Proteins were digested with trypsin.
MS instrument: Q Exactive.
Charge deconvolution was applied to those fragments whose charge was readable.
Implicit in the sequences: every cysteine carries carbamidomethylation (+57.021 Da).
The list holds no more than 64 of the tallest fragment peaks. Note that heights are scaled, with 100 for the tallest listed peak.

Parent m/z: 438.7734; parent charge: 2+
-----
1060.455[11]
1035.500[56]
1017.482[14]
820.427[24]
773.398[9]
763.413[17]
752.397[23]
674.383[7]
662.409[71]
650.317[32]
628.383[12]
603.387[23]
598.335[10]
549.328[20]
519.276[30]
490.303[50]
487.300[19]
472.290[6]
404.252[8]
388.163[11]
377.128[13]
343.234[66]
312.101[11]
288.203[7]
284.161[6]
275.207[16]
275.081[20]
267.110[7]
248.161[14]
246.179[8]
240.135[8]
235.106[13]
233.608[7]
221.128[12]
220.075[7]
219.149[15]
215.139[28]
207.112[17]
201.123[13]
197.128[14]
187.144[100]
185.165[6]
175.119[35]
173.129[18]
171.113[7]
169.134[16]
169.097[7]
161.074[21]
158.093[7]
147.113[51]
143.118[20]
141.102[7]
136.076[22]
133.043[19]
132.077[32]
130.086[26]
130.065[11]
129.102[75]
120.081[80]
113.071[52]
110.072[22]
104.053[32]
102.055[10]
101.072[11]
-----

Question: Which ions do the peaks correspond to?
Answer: a_2+ (187.144); y_1-H2O+ (129.102); y_6+ (662.409); y_3-H2O+ (343.234); y_1+ (147.113); b_2+ (215.139); y_1-NH3+ (130.086); y_5+ (549.328); y_2+ (248.161); b_2-H2O+ (197.128)

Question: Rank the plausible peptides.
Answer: {"TLLTSITK": "95%"}

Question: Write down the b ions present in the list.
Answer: b2.